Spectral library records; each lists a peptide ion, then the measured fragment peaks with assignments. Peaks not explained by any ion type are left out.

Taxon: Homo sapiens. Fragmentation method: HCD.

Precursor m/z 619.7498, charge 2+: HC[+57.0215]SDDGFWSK
110.072 100 H immonium
120.081 58 F immonium
129.103 37 y1-H2O
130.087 23 y1-NH3
147.113 38 y1
159.092 34 W immonium
216.134 7 y2-H2O
234.145 35 y2
270.102 5 a2
298.097 29 b2
420.225 16 y3
500.156 4 b4
610.741 6 precursor-H2O^2
615.184 9 b5
624.315 11 y5
672.205 8 b6
739.342 6 y6
791.274 9 a7
819.275 27 b7
854.370 3 y7
941.402 21 y8
977.360 6 a8
1005.355 9 b8
1092.385 3 b9
1101.433 24 y9
Chance of being right: 0.99

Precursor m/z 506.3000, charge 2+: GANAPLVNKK
129.066 9 b2
129.102 5 y1-H2O
130.087 2 y1-NH3
147.112 4 y1
158.092 9 internal AN-CO
183.150 2 internal PL-CO
186.087 9 internal AN
211.143 5 internal PL
215.114 1 a3
243.108 39 b3
243.144 4 internal NK
275.208 3 y2
286.150 17 a4
297.120 3 b4-NH3
310.212 2 internal PLV
314.144 19 b4
342.214 2 internal VNK
349.730 13 y6^2
372.223 2 y3-NH3
385.249 4 y7^2
389.249 12 y3
424.253 3 internal PLVN
433.758 4 y8-NH3^2
442.269 10 y8^2
469.276 2 y9-NH3^2
477.788 2 y9^2
488.317 7 y4
497.786 9 precursor-NH3^2
552.348 10 internal PLVNK
601.401 6 y5
681.431 5 y6-NH3
698.453 100 y6
769.490 15 y7
866.506 4 y8-NH3
883.528 8 y8
Chance of being right: 0.99

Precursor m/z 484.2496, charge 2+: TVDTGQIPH
110.073 8 H immonium
156.078 11 y1
159.078 1 internal TG
173.130 100 a2
183.115 1 b2-H2O
189.089 2 internal DT-CO
201.125 21 b2
217.084 6 internal DT
235.121 21 y2-H2O
253.131 70 y2
316.152 5 b3
366.218 3 y3
402.166 8 internal DTGQ
424.721 1 y8-H2O^2
551.298 6 y5
652.349 6 y6
749.362 4 y7-H2O
750.350 2 y7-NH3
767.373 25 y7
Chance of being right: 0.99

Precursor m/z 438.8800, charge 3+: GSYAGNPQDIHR
117.067 8 a2
127.051 3 b2-H2O
136.077 100 Y immonium
145.062 9 b2
172.073 3 internal GN
175.121 23 y1
207.114 14 internal YA-CO
226.120 11 internal PQ
235.109 9 internal YA
243.111 4 internal AGN
290.115 14 b3-H2O
308.127 4 b3
312.182 11 y2
341.147 3 internal PQD
374.198 4 y6-H2O^2
383.207 83 y6^2
406.174 3 internal YAGN
425.267 16 y3
460.230 5 y8-NH3^2
468.739 9 y8^2
495.743 5 y9-NH3^2
504.258 27 y9^2
532.221 3 b6-H2O
540.294 29 y4
651.322 4 y5-NH3
668.351 13 y5
765.407 55 y6
879.457 3 y7
936.477 10 y8
Chance of being right: 0.99